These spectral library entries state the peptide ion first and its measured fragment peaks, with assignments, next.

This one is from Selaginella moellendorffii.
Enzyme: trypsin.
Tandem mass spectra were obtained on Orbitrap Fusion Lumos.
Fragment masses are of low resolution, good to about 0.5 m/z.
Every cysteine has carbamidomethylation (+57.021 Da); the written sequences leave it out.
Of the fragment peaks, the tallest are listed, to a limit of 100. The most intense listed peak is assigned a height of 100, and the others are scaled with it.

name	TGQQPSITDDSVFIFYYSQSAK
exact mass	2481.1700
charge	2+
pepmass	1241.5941
|MZ|Height %|label|
|---|---|---|
|415.16|16||
|520.38|14|y5|
|683.53|29|y6|
|684.53|17||
|694.49|17|b7-H2O|
|712.61|16|b7|
|846.61|63|y7|
|847.64|17|y7 isotope|
|969.88|20||
|976.81|9||
|993.65|100|y8|
|994.61|40|y8 isotope|
|1018.42|25||
|1026.29|14||
|1031.77|9||
|1032.59|11||
|1034.89|47|y18++|
|1035.71|15||
|1043.70|9|b10|
|1089.64|23||
|1090.63|15||
|1091.87|12||
|1093.74|16||
|1096.08|14||
|1098.50|12||
|1099.28|10||
|1102.97|8||
|1106.72|32|y9|
|1107.76|14|y9 isotope|
|1124.62|8||
|1127.48|11||
|1130.86|9|b11|
|1134.89|83||
|1135.84|15||
|1136.64|13||
|1147.03|11||
|1153.43|13||
|1160.20|10||
|1161.55|13||
|1162.70|13||
|1167.85|8||
|1170.25|9||
|1180.50|11||
|1188.14|14||
|1191.85|14||
|1192.88|9||
|1193.73|9||
|1194.73|11||
|1195.95|12||
|1199.31|15||
|1203.47|14||
|1209.53|8||
|1211.59|30||
|1212.68|33|b12-NH3|
|1214.47|8||
|1216.09|10||
|1217.59|8||
|1221.40|22||
|1224.37|47||
|1253.90|60|y10|
|1254.95|27|y10 isotope|
|1257.82|8||
|1259.95|8||
|1319.07|10||
|1353.16|9||
|1354.01|15||
|1376.91|9|b13|
|1377.99|14||
|1385.59|20||
|1386.59|34||
|1440.12|32|y12|
|1441.03|11|y12 isotope|
|1463.30|13||
|1472.05|21||
|1476.43|12||
|1477.45|9||
|1489.84|33|b14|
|1491.12|18||
|1533.82|16||
|1555.27|19||
|1556.03|13||
|1578.08|9||
|1602.16|34||
|1603.20|22||
|1606.22|16||
|1619.15|10||
|1620.12|11||
|1637.09|13|b15|
|1637.83|14||
|1661.20|8||
|1670.06|25|y14|
|1671.10|30|y14 isotope|
|1702.40|14||
|1753.11|9||
|1771.12|67|y15|
|1772.23|81|y15 isotope|
|1773.31|13||
|1800.11|10|b16|
|1801.17|10|b16 isotope|
|1884.33|15||
END
ID confidence: 99%